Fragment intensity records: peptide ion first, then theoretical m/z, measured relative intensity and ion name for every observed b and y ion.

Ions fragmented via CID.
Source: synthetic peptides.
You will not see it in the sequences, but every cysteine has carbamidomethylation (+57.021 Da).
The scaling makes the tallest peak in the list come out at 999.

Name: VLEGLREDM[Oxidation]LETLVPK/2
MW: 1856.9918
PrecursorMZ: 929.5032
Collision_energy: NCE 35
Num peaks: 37
342.202 9 b3
343.234 49 y3
399.224 6 b4
456.318 33 y4
512.308 14 b5
530.261 40 b9 2+
531.281 14 y9 2+
557.366 88 y5
586.803 113 b10 2+
595.802 38 y10 2+
651.324 100 b11 2+
668.409 54 b6
673.853 6 y11 2+
686.408 52 y6
701.848 329 b12 2+
730.395 10 y12 2+
758.906 140 y13 2+
797.452 64 b7
799.492 65 y7
823.427 29 y14 2+
856.450 13 b15 2+
879.969 13 y15 2+
912.479 280 b8
946.528 64 y8
1059.514 74 b9
1061.555 42 y9
1172.598 86 b10
1190.597 27 y10
1301.641 130 b11
1346.698 3 y11
1402.688 68 b12
1459.782 2 y12
1515.772 129 b13
1516.804 124 y13
1614.841 999 b14
1645.847 3 y14
1711.894 2 b15

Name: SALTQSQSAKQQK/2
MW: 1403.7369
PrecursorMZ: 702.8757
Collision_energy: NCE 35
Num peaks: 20
272.160 11 b3
275.171 6 y2
345.201 5 y6 2+
373.208 11 b4
403.230 5 y3
516.775 24 y9 2+
531.325 12 y4
567.299 85 y10 2+
588.299 999 b6
602.362 12 y5
623.841 91 y11 2+
659.360 77 y12 2+
689.394 50 y6
817.453 21 y7
904.485 93 y8
1002.521 12 b10
1032.543 19 y9
1130.580 22 b11
1133.591 35 y10
1258.639 36 b12

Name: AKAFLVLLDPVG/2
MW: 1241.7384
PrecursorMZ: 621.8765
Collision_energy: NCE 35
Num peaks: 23
175.108 2 y2
200.139 16 b2
271.176 9 b3
272.160 470 y3
387.187 445 y4
418.245 37 b4
486.300 8 b9 2+
500.271 143 y5
531.329 174 b5
534.826 115 b10 2+
584.360 296 b11 2+
586.358 7 y11 2+
613.356 999 y6
630.397 789 b6
712.424 151 y7
743.481 292 b7
825.508 57 y8
856.565 648 b8
971.592 420 b9
972.576 185 y9
1043.614 21 y10
1068.645 42 b10
1167.714 1 b11

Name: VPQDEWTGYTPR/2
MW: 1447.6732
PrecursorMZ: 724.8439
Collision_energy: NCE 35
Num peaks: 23
272.172 59 y2
325.187 11 b3
347.680 1 y6 2+
373.219 147 y3
440.214 50 b4
505.241 1 y8 2+
536.283 40 y4
569.257 64 b5
593.304 223 y5
626.783 45 y10 2+
675.310 999 y11 2+
694.352 223 y6
755.336 44 b6
856.384 24 b7
880.431 216 y7
913.405 12 b8
1009.474 100 y8
1076.468 60 b9
1124.501 162 y9
1177.516 23 b10
1252.559 106 y10
1274.569 2 b11
1349.612 12 y11

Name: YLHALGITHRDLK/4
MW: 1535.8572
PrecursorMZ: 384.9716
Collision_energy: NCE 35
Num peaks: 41
147.113 45 y1
188.116 1 y3 2+
207.610 8 b3 2+
223.466 4 y5 3+
243.129 29 b4 2+
257.149 20 y6 3+
260.197 405 y2
266.166 6 y4 2+
277.155 47 b2
294.843 14 y7 3+
299.671 23 b5 2+
313.851 42 y8 3+
328.182 5 b6 2+
334.696 45 y5 2+
336.187 9 b9 3+
351.545 19 y9 3+
375.224 54 y3
375.224 54 y10 3+
388.221 1 b10 3+
414.214 43 b3
420.911 221 y11 3+
426.563 999 b11 3+
435.248 17 b8 2+
441.761 19 y7 2+
458.605 420 y12 3+
464.258 51 b12 3+
470.272 256 y8 2+
485.251 27 b4
503.777 6 b9 2+
526.814 50 y9 2+
531.325 10 y4
562.333 57 y10 2+
598.335 10 b5
630.862 18 y11 2+
639.341 17 b11 2+
655.356 29 b6
668.384 1 y5
687.404 1 y12 2+
768.440 6 b7
769.432 7 y6
869.488 1 b8

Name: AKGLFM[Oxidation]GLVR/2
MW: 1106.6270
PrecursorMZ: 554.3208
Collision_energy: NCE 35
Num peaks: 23
175.119 32 y1
200.139 155 b2
257.161 20 b3
259.160 2 b5 2+
274.187 33 y2
332.678 1 b6 2+
361.189 1 b7 2+
370.245 75 b4
387.271 15 y3
426.244 3 y7 2+
444.293 108 y4
454.755 9 y8 2+
467.265 1 b9 2+
517.313 61 b5
518.802 169 y9 2+
591.328 116 y5
664.349 28 b6
721.370 11 b7
738.397 415 y6
834.454 37 b8
851.481 82 y7
908.502 999 y8
933.523 81 b9

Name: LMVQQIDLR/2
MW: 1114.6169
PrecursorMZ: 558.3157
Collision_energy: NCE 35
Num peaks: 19
175.119 77 y1
245.132 389 b2
288.203 999 y2
322.690 3 y5 2+
344.200 130 b3
386.719 53 y6 2+
403.230 301 y3
436.253 551 y7 2+
472.259 105 b4
501.774 145 y8 2+
516.314 288 y4
600.317 128 b5
644.373 542 y5
713.401 156 b6
772.431 671 y6
828.428 351 b7
871.500 904 y7
941.512 71 b8
1002.540 39 y8

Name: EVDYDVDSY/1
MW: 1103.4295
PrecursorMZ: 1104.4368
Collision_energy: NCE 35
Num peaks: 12
344.145 49 b3
384.140 15 y3
483.209 23 y4
507.209 86 b4
598.235 81 y5
622.235 451 b5
721.304 999 b6
761.299 152 y6
836.331 652 b7
876.326 162 y7
923.363 955 b8
975.394 5 y8

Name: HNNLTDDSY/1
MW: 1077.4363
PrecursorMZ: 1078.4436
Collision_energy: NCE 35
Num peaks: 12
366.152 68 b3
384.140 5 y3
479.236 255 b4
499.167 8 y4
580.284 90 b5
600.215 76 y5
695.311 560 b6
713.299 52 y6
810.338 999 b7
827.342 114 y7
897.370 405 b8
941.385 102 y8

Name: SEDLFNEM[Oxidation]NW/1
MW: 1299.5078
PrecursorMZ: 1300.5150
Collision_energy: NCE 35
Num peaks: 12
445.193 77 b4
466.175 338 y3
592.261 121 b5
595.218 159 y4
706.304 124 b6
709.261 999 y5
835.347 663 b7
856.329 723 y6
969.413 390 y7
982.382 571 b8
1084.440 248 y8
1096.425 930 b9

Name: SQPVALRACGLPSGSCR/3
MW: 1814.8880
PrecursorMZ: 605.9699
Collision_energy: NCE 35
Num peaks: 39
175.119 1 y1
216.098 81 b2
240.105 1 y4 2+
313.151 2 b3
332.148 50 y6 2+
335.150 1 y2
376.724 1 b7 2+
412.219 9 b4
412.243 9 b8 2+
417.200 1 y8 2+
422.182 1 y3
479.203 6 y4
483.256 7 b5
492.258 7 b9 2+
497.216 3 y9 2+
520.769 5 b10 2+
532.734 4 y10 2+
566.235 8 y5
577.311 127 b11 2+
596.340 7 b6
625.837 2 b12 2+
663.288 92 y6
667.327 12 y12 2+
669.353 2 b13 2+
697.864 1 b14 2+
702.845 28 y13 2+
741.380 1 b15 2+
752.380 8 y14 2+
752.441 8 b7
776.372 4 y7
800.906 999 y15 2+
823.478 2 b8
833.393 2 y8
864.935 1 y16 2+
983.509 1 b9
993.424 1 y9
1040.531 2 b10
1064.461 1 y10
1153.615 15 b11

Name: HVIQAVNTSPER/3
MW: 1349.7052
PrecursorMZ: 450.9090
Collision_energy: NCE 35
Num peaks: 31
175.119 24 y1
201.111 40 y3 2+
237.135 27 b2
239.642 45 b4 2+
244.627 25 y4 2+
275.161 195 b5 2+
295.151 41 y5 2+
304.162 16 y2
324.695 748 b6 2+
350.219 24 b3
352.172 268 y6 2+
381.716 118 b7 2+
401.214 430 y3
401.706 430 y7 2+
432.240 296 b8 2+
437.225 10 y8 2+
475.756 128 b9 2+
478.277 89 b4
488.246 285 y4
501.254 4 y9 2+
524.283 1 b10 2+
549.314 999 b5
588.804 12 b11 2+
589.294 173 y5
648.383 364 b6
703.337 648 y6
762.426 107 b7
802.405 19 y7
863.473 8 b8
873.442 1 y8
950.505 7 b9

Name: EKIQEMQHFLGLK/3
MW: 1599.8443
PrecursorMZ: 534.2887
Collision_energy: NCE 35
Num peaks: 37
147.113 1 y1
159.113 2 y3 2+
186.118 2 b3 2+
215.655 8 y4 2+
250.147 2 b4 2+
258.145 29 b2
260.197 78 y2
289.189 7 y5 2+
317.218 48 y3
357.719 92 y6 2+
371.229 74 b3
380.189 10 b6 2+
421.748 76 y7 2+
430.302 72 y4
444.218 12 b7 2+
487.268 192 y8 2+
499.287 59 b4
512.748 80 b8 2+
551.789 172 y9 2+
577.371 195 y5
586.282 25 b9 2+
615.819 320 y10 2+
628.330 28 b5
642.824 22 b10 2+
671.335 35 b11 2+
672.361 999 y11 2+
714.430 321 y6
727.877 83 b12 2+
736.408 36 y12 2+
759.371 15 b6
842.488 64 y7
887.429 4 b7
973.529 14 y8
1024.488 1 b8
1102.571 19 y9
1284.641 1 b10
1343.714 1 y11